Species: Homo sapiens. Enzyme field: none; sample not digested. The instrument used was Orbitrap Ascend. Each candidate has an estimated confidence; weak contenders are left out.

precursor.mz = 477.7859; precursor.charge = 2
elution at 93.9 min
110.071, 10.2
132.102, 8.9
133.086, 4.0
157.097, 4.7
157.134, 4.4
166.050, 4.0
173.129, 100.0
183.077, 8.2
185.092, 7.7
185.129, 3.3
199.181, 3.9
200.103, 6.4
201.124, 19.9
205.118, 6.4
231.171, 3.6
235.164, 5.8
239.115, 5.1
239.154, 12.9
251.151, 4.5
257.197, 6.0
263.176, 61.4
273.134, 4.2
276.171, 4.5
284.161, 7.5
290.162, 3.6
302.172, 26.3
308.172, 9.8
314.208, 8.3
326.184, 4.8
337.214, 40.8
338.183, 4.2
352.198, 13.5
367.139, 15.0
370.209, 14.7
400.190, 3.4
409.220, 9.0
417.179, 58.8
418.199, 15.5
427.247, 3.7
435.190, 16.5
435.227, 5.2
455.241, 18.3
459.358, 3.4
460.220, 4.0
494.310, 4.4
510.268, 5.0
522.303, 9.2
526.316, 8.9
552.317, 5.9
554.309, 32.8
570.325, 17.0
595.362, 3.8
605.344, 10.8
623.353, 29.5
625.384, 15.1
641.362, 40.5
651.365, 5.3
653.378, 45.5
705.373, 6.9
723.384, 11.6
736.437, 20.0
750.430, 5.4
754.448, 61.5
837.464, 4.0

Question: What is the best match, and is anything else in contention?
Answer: SLLASLHTL - 99%

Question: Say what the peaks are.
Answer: y1 = 132.102; y3 = 370.209; y5 = 570.325; y6 = 641.362; y7 = 754.448; b2 = 201.124; b3 = 314.208; y3-H2O = 352.198; y5-H2O = 552.317; y6-H2O = 623.353; y7-H2O = 736.437; a2 = 173.129; int. SLH = 338.183; int. ASLH = 409.220; immonium H = 110.071

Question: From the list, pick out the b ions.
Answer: b2 and b3.